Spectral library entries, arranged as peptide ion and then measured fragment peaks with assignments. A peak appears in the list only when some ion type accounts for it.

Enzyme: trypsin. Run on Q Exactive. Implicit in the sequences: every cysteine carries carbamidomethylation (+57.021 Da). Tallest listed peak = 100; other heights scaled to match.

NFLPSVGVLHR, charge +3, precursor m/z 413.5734
157.097: 28.2 "internal VG"
158.092: 5.5 "y1-NH3"
167.082: 16.9 "internal PS-H2O"
175.119: 54.2 "y1"
183.149: 8.5 "internal LP-CO"
185.092: 36.0 "internal PS"
211.144: 6.2 "internal LP"
213.134: 5.2 "y3^2+"
234.124: 99.7 "a2"
245.092: 7.0 "b2-NH3"
251.150: 6.8 "internal LH"
256.165: 5.1 "internal VGV"
262.118: 25.5 "b2"
266.150: 12.9 "internal PSV-H2O"
284.160: 5.4 "internal PSV"
288.838: 8.6 "y8^3+"
291.179: 4.6 "y5^2+"
295.151: 8.1 "y2-NH3"
312.178: 35.9 "y2"
340.713: 4.8 "y6^2+"
357.193: 5.9 "b3-H2O"
375.198: 20.3 "b3"
408.236: 6.0 "y3-NH3"
425.262: 46.4 "y3"
432.756: 27.7 "y8^2+"
440.249: 5.4 "internal PSVGV"
524.328: 17.4 "y4"
581.352: 100.0 "y5"
680.420: 51.7 "y6"
749.440: 4.8 "y7-H2O"
767.452: 94.2 "y7"
864.508: 13.8 "y8"
Probability: 99%

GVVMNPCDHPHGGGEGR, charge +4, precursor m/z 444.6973
157.097: 39.9 "b2"
175.119: 7.7 "y1"
203.121: 63.4 "internal VM-CO"
207.125: 6.4 "internal HP-CO"
225.099: 6.1 "internal DH-CO"
230.096: 6.9 "internal PC-CO"
231.116: 23.2 "internal VM"
232.140: 37.3 "y2"
235.119: 21.9 "internal HP"
244.093: 4.4 "internal GGE"
246.091: 20.9 "internal MN"
253.093: 8.8 "internal DH"
256.166: 9.5 "b3"
258.090: 8.9 "internal PC"
335.156: 9.8 "y7^2+"
340.150: 6.9 "y10^3+"
345.159: 4.5 "internal VMN"
373.117: 22.7 "internal PCD"
383.683: 14.2 "y8^2+"
413.124: 8.1 "internal CDH"
425.848: 9.0 "y12^3+"
452.215: 5.8 "y9^2+"
475.229: 10.6 "y5"
487.160: 4.3 "internal NPCD"
509.726: 4.6 "y10^2+"
510.174: 19.6 "internal PCDH"
532.248: 59.0 "y6"
589.745: 9.0 "y11^2+"
629.266: 5.7 "y12-H2O^2+"
629.760: 5.2 "y12-NH3^2+"
638.268: 50.4 "y12^2+"
669.306: 24.0 "y7"
686.780: 5.6 "y13-NH3^2+"
695.287: 11.9 "y13^2+"
748.345: 4.0 "y8-H2O"
749.336: 4.8 "y8-NH3"
766.360: 100.0 "y8"
903.417: 12.2 "y9"
1018.439: 9.6 "y10"
Probability: 99%

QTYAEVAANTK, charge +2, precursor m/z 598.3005
202.118: 24.7 "a2"
212.103: 67.0 "b2-H2O"
213.087: 29.5 "b2-NH3"
230.114: 37.8 "b2"
248.161: 51.8 "y2"
300.156: 25.2 "internal AEV"
345.177: 31.1 "y3-NH3"
362.204: 48.0 "y3"
364.150: 27.2 "internal YAE"
375.167: 19.3 "b3-H2O"
376.150: 63.2 "b3-NH3"
433.242: 54.3 "y4"
447.187: 45.8 "b4-NH3"
504.279: 100.0 "y5"
575.244: 32.0 "b5-H2O"
589.298: 40.2 "parent-H2O^2+"
603.348: 97.9 "y6"
674.318: 32.5 "b6-H2O"
714.378: 26.6 "y7-H2O"
732.389: 84.4 "y7"
745.357: 19.2 "b7-H2O"
803.431: 82.3 "y8"
966.487: 70.6 "y9"
Probability: 99%

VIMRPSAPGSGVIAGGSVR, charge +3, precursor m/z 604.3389
157.134: 10.5 "internal IA-CO"
159.077: 6.6 "internal SA"
175.119: 37.4 "y1"
185.092: 8.6 "internal PS"
185.129: 8.5 "internal IA"
185.165: 22.1 "a2"
213.160: 13.3 "b2"
224.103: 10.9 "internal PGS-H2O"
226.119: 6.8 "internal APG"
242.113: 8.8 "internal PGS"
299.136: 7.2 "internal PGSG"
418.243: 9.8 "y4"
475.264: 79.8 "y5"
546.301: 100.0 "y6"
659.384: 67.2 "y7"
727.430: 11.5 "a7"
755.426: 32.5 "b7"
758.457: 6.7 "y8"
815.479: 9.2 "y9"
909.496: 6.6 "b9"
1025.555: 6.8 "a11"
1053.552: 58.3 "b11"
1124.623: 21.9 "a12"
1152.620: 28.4 "b12"
Probability: 99%

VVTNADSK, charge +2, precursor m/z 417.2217
171.149: 100.0 "a2"
199.144: 9.1 "b2"
216.099: 10.3 "internal TN"
234.145: 48.1 "y2"
349.173: 12.5 "y3"
402.160: 7.8 "internal TNAD"
420.209: 6.9 "y4"
534.249: 10.0 "y5"
635.300: 97.0 "y6"
Probability: 99%